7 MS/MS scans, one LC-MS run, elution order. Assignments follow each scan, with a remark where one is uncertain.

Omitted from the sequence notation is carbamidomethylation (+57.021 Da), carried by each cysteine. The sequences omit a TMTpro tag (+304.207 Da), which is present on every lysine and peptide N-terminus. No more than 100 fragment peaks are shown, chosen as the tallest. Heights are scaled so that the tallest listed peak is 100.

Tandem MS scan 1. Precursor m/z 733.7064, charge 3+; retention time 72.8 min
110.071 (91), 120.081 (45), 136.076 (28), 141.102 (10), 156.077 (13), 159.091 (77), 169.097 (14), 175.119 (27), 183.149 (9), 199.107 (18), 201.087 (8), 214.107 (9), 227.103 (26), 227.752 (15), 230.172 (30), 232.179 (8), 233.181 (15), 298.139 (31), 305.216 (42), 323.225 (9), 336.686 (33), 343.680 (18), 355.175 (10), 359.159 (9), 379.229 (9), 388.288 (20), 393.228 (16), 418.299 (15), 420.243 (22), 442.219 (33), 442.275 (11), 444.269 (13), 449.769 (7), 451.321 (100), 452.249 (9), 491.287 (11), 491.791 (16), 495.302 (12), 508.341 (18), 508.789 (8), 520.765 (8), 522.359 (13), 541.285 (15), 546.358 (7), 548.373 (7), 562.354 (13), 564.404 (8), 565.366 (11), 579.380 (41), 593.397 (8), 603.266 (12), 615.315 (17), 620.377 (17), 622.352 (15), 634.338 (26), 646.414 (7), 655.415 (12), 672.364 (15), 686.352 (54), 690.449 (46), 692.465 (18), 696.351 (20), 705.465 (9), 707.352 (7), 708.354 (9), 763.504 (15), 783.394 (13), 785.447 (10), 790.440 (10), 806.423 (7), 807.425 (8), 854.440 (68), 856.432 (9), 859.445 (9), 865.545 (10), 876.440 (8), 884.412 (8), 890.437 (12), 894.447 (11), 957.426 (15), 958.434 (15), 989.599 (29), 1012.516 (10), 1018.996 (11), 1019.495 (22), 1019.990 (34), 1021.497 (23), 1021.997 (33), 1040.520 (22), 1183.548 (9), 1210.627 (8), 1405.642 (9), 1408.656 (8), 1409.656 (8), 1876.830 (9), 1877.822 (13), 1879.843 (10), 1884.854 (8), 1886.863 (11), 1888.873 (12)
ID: DVDFEGTDEPIFGK plus a sodium ion in place of a proton (+21.982 Da), site not determined
Estimated probability: 0.40
Labelled peaks:
120.081: imm. F
305.216: tag ion
420.243: b1
451.321: y1
508.341: y2
508.789: y6 2+
634.338: b3
655.415: y3
783.394: y11 2+
865.545: y5
890.437: y13 2+
1183.548: b8

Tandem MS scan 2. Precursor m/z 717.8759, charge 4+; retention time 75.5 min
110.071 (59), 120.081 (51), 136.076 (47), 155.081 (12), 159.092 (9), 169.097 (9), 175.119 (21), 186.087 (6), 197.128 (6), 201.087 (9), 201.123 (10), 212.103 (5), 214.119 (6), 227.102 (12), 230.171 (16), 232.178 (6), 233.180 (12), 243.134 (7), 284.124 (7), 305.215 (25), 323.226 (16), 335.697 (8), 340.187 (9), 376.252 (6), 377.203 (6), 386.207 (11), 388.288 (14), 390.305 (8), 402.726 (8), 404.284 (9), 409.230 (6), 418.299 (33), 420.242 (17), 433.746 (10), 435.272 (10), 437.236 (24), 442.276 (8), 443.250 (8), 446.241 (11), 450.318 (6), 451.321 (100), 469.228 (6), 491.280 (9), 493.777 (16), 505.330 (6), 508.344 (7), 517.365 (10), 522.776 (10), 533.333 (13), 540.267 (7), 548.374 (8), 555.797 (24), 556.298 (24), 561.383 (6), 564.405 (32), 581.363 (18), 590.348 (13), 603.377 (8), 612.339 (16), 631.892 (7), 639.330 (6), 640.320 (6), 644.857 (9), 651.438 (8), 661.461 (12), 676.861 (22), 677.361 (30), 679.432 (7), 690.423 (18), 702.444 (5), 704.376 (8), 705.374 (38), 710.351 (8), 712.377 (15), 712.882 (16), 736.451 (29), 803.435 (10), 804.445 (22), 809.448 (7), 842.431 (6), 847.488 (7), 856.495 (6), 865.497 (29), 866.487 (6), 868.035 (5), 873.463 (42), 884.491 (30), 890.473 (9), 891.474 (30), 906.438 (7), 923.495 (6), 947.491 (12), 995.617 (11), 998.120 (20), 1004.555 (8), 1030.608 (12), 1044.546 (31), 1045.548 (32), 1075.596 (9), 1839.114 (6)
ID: HQNSLPELEAAEAGAPGSGPVDLFR selected as M+2
Estimated probability: 0.99
Intensity explained: 38% | Taxon: Homo sapiens
Labelled peaks:
110.071: imm. H
120.081: imm. F
175.119: y1
305.215: tag ion
340.187: int. LPE
377.203: b4-H2O 2+
386.207: b4 2+
433.746: b5-H2O 2+
435.272: y3
442.276: b1
469.228: int. PELE
491.280: b6 2+
522.776: y10 2+
540.267: int. PELEA
555.797: b7 2+
556.298: b7 2+ 13C
612.339: b8 2+
676.861: b9 2+
677.361: b9 2+ 13C
712.377: b10 2+
712.882: b10 2+ 13C
803.435: y7
804.445: y7 13C
856.495: a5
866.487: b5-H2O
884.491: b5
890.473: y8
891.474: y8 13C
947.491: y9
1044.546: y10
1045.548: y10 13C

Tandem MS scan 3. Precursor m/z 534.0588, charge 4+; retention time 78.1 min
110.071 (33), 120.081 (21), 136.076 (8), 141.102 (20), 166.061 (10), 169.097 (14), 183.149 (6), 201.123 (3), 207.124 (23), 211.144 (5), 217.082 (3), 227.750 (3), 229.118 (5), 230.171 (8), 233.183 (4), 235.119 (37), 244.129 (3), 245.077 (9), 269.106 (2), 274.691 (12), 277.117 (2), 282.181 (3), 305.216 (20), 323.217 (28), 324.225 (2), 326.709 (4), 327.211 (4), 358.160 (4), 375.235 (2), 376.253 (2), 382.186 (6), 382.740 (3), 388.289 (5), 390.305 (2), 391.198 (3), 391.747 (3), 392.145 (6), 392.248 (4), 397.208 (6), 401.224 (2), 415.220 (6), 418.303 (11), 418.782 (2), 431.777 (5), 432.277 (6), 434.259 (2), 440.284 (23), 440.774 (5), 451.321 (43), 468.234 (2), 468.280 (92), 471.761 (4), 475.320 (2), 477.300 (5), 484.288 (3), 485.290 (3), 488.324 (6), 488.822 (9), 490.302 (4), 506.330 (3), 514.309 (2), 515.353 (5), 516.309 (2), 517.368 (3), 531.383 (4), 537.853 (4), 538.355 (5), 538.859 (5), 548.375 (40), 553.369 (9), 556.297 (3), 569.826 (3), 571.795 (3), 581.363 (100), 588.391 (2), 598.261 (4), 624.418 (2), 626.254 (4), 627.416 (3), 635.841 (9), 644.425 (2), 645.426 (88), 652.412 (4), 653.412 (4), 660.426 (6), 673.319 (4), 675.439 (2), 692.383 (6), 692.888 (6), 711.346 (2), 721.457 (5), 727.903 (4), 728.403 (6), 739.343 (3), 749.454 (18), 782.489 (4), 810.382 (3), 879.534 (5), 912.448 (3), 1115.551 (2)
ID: YLPALDEFPHPPK selected as M+1
Estimated probability: 0.99
Intensity explained: 77% | Taxon: Homo sapiens
Labelled peaks:
110.071: imm. H
120.081: imm. F
136.076: imm. Y
141.102: int. PA-CO
169.097: int. PA
183.149: int. LP-CO
201.123: int. LD-CO
207.124: int. PH-CO
211.144: int. LP
217.082: int. DE-CO
229.118: int. LD
235.119: int. PH
245.077: int. DE
274.691: y2 2+
277.117: int. EF
282.181: int. LPA
305.216: tag ion
323.217: y3 2+
358.160: int. LDE
382.186: int. FPH
391.747: y4 2+
392.145: int. DEF
392.248: y4 2+ 13C
397.208: int. PALD
440.284: a1
451.321: y1
468.280: b1
548.375: y2
553.369: a2
581.363: b2
627.416: y3-H2O
635.841: y8 2+
645.426: y3
673.319: int. PALDEF
692.383: y9 2+
692.888: y9 2+ 13C
721.457: a4
727.903: y10 2+
728.403: y10 2+ 13C
749.454: b4
782.489: y4
879.534: y5

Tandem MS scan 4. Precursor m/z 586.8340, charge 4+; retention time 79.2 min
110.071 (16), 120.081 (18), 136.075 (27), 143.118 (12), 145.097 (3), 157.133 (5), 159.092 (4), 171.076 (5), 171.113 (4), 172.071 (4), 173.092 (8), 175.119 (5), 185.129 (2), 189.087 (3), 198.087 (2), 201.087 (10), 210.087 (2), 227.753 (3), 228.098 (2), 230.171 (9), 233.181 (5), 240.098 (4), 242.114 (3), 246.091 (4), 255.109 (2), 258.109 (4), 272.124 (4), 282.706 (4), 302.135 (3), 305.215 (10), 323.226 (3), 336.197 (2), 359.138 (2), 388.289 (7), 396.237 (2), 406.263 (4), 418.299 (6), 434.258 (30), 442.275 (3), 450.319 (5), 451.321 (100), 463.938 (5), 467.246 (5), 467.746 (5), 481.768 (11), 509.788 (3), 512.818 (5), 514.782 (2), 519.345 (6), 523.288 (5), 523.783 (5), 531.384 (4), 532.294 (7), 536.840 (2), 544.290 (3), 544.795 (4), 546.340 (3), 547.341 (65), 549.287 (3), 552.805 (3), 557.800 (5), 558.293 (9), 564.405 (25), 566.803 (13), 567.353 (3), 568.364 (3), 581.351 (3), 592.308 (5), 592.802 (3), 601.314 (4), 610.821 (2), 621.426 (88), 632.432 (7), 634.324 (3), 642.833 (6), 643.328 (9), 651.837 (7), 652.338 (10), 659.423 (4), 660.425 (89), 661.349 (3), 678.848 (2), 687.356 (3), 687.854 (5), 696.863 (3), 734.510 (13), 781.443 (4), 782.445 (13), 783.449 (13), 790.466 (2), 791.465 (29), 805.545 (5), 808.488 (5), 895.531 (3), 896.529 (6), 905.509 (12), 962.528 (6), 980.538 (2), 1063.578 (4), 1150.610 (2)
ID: ELLMNGTSSTAEAIGLK selected as M+1
Estimated probability: 0.99
Intensity explained: 61% | Taxon: Homo sapiens
Labelled peaks:
143.118: int. IG-CO
145.097: int. TA-CO
157.133: int. AI-CO
171.076: int. TS-H2O
171.113: int. IG
172.071: int. NG
173.092: int. TA
185.129: int. AI
189.087: int. TS
201.087: int. AE
246.091: int. MN
272.124: int. AEA
282.706: y2 2+
302.135: int. TAE
305.215: tag ion
406.263: a1
434.258: b1
451.321: y1
519.345: a2
547.341: b2
564.405: y2
621.426: y3
632.432: a3
660.425: b3
734.510: y4
791.465: b4
805.545: y5
905.509: b5
962.528: b6
1063.578: b7
1150.610: b8

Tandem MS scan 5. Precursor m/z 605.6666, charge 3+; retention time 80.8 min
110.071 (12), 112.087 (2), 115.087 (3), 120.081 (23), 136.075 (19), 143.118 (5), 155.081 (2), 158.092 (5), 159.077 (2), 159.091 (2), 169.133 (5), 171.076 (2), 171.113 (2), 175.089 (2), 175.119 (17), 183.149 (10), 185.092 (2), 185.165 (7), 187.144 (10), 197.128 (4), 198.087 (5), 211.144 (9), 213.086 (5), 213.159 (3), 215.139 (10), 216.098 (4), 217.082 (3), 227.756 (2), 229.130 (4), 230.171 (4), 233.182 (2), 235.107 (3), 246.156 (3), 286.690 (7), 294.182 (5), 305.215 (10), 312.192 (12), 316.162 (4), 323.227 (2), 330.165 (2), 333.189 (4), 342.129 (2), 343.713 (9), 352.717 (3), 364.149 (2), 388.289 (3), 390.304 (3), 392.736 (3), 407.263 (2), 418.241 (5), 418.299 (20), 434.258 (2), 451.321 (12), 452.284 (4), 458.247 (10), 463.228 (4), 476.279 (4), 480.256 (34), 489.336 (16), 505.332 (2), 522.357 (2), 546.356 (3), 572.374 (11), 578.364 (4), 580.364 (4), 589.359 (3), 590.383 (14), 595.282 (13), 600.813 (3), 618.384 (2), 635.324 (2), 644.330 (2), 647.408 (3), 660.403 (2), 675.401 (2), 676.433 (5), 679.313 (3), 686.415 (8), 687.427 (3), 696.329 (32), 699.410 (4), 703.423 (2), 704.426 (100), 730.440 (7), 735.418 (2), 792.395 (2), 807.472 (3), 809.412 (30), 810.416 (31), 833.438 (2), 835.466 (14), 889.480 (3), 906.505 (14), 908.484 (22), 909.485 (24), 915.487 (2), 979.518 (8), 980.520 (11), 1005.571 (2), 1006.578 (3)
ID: LATNMAVITDFSAR selected as M+1
Estimated probability: 0.99
Intensity explained: 71% | Taxon: Homo sapiens
Labelled peaks:
112.087: imm. R-NH3
120.081: imm. F
143.118: int. AV-CO
158.092: y1-NH3
159.077: int. SA
171.113: int. AV
175.119: y1
185.165: int. VI-CO
187.144: int. IT-CO
197.128: int. IT-H2O
198.087: int. TN-H2O
213.159: int. VI
215.139: int. IT
216.098: int. TN
217.082: int. TD
229.130: y2-NH3
235.107: int. FS
246.156: y2
305.215: tag ion
316.162: y3-NH3
330.165: int. ITD
333.189: y3
364.149: int. TDF
390.304: a1
418.299: b1
463.228: y4-NH3
480.256: y4
489.336: b2
572.374: b3-H2O
590.383: b3
595.282: y5
676.433: a4
686.415: b4-H2O
696.329: y6
704.426: b4
792.395: y7-NH3
807.472: a5
809.412: y7
810.416: y7 13C
835.466: b5
889.480: b6-NH3
906.505: b6
908.484: y8
909.485: y8 13C
979.518: y9
980.520: y9 13C
1005.571: b7
1006.578: b7 13C

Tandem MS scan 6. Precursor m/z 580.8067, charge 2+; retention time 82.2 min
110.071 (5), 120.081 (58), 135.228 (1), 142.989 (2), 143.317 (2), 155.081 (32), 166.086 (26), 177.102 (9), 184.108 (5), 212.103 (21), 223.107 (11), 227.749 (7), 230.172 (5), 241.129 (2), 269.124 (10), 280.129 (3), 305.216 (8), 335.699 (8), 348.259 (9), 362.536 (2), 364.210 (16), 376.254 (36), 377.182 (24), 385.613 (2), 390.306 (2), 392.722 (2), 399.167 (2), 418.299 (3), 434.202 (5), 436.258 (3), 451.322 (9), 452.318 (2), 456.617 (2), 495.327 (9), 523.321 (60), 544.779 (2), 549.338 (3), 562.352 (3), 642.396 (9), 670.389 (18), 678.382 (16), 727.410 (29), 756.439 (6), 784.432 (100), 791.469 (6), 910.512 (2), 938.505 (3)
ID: AFFGGPGGF
Estimated probability: 0.99
Mass error: +0.1 ppm | Intensity explained: 80% | Taxon: Homo sapiens | Specificity: one end was not made by the enzyme
Labelled peaks:
120.081: imm. F
155.081: int. GP
166.086: y1
212.103: int. GGP
223.107: y2
269.124: int. GGPG
280.129: y3
305.216: tag ion
348.259: a1
376.254: b1
377.182: y4
434.202: y5
495.327: a2
523.321: b2
642.396: a3
670.389: b3
727.410: b4
756.439: a5
784.432: b5
910.512: a7
938.505: b7

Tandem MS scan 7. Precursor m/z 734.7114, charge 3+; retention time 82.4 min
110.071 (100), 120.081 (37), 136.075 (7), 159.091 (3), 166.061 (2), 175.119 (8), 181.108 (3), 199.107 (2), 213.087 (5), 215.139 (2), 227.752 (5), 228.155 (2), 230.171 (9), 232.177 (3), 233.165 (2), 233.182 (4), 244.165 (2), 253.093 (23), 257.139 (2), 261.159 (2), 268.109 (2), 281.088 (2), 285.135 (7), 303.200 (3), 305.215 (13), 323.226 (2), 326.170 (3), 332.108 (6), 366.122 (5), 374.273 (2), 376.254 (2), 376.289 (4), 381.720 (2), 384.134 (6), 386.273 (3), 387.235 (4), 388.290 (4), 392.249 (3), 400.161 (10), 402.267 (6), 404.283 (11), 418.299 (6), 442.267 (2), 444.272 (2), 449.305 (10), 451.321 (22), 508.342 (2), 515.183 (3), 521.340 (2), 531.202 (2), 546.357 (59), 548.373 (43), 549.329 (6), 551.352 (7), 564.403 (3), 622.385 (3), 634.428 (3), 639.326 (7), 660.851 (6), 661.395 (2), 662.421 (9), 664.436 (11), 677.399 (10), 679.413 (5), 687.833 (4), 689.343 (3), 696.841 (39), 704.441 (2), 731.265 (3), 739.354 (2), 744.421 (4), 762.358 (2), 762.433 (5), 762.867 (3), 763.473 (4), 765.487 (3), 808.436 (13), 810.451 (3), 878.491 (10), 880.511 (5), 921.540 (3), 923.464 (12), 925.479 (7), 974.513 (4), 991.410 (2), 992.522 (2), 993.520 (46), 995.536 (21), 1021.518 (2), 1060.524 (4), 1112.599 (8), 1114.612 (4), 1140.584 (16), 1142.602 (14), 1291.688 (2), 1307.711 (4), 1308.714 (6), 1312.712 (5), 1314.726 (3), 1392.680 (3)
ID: VFITDDFHD[-18.0106]M[+15.9949]MPK
Estimated probability: 0.80
Labelled peaks:
110.071: imm. H
120.081: imm. F
305.215: tag ion
332.108: int. TDD
376.289: a1
400.161: int. DFH
404.283: b1
451.321: y1
548.373: y2
551.352: b2
664.436: b3
679.413: y3
762.358: b10 2+
765.487: b4
808.436: y4-H2O
880.511: b5
923.464: y5
995.536: b6
1060.524: y6
1114.612: a7
1142.602: b7

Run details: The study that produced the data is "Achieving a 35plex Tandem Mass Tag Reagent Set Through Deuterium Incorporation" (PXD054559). Source species: Homo sapiens. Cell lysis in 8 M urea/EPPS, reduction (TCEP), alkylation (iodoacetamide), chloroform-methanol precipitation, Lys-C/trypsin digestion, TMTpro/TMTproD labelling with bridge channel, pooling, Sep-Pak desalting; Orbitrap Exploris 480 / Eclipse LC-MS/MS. Conditions of this sample: material: cells. The proteins had been digested by trypsin. Which fragmentation method? HCD.